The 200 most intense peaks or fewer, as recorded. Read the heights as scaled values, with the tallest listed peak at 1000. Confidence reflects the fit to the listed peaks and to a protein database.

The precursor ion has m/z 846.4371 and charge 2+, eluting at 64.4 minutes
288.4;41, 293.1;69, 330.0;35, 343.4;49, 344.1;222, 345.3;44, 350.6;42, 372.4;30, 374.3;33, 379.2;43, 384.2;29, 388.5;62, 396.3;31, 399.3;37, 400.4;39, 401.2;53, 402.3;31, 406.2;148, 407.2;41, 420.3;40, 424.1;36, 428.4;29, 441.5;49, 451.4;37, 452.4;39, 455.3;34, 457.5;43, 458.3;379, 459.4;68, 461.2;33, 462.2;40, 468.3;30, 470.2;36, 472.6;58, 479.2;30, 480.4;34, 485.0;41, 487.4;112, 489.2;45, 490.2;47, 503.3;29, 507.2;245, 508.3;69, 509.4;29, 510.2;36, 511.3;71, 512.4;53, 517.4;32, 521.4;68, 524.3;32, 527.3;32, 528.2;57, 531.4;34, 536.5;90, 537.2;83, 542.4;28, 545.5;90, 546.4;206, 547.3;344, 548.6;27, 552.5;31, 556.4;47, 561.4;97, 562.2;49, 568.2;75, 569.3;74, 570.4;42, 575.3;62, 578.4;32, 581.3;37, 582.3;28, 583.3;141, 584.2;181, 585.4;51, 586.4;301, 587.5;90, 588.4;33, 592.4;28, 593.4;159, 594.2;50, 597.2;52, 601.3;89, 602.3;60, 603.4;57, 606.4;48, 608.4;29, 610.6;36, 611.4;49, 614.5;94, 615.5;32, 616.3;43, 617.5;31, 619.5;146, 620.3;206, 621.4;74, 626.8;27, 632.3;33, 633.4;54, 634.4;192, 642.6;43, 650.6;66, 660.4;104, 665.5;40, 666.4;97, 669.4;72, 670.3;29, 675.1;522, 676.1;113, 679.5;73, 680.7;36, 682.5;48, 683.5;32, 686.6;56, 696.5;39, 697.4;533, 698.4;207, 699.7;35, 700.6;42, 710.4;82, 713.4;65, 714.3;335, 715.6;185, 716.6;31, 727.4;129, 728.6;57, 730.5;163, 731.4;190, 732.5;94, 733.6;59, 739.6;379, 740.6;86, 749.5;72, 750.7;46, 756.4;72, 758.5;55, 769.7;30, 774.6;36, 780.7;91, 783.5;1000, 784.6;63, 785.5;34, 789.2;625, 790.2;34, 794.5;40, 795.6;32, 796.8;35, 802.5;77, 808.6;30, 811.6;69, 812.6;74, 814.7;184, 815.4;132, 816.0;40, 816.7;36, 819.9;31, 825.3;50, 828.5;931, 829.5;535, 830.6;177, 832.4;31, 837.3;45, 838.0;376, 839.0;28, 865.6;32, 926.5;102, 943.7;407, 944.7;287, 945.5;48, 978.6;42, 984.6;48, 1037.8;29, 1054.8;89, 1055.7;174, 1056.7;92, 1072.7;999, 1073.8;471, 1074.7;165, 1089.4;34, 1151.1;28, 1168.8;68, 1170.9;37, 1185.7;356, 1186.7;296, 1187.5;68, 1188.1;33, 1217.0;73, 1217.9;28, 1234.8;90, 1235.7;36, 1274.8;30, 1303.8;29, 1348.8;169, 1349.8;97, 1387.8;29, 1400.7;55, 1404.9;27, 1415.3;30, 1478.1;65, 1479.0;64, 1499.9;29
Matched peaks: 401.2 y3, 458.3 y4, 586.4 y5, 714.3 y6, 828.5 y7, 943.7 y8, 1072.7 y9, 1185.7 y10, 593.4 y10++, 1348.8 y11, 675.1 y11++, 739.6 y12++, 789.2 y13++, 344.1 b3, 507.2 b4, 620.3 b5, 384.2 y3-NH3, 926.5 y8-NH3, 489.2 b4-H2O, 731.4 b6-H2O, 479.2 a4, 459.4 y4 iso1, 508.3 b4 iso1, 587.5 y5 iso1, 621.4 b5 iso1, 732.5 b6-H2O iso1, 829.5 y7 iso1, 944.7 y8 iso1, 1073.8 y9 iso1, 1186.7 y10 iso1, 1349.8 y11 iso1
Potential peptides:
  DVEYIEDNKQGILR	very high
Modifications: none | Molecular formula: C73H118N20O26 | Precursor error: +4.2 ppm | Cleavages seen: 11 of 13 | Protein match: Small ribosomal subunit protein uS8 (rpsH, A0A7V9ZA42) | Species: Thermaerobacillus caldiproteolyticus

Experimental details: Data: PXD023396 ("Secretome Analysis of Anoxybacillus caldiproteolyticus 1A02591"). The specimen is from Thermaerobacillus caldiproteolyticus. Sample conditions: strain: 1A02591; material: culture supernatant (secretome); medium: casein medium (0.3% casein, 0.2% yeast extract, artificial seawater, pH 7.5); time: 12 h growth at 55°C; extract: TCA/acetone precipitated proteins, trypsin digest; genome: JAEILW000000000. Digestion enzyme: trypsin. Acquisition: CID on LTQ Orbitrap Elite. MS2 resolution: low (0.5 m/z tolerance).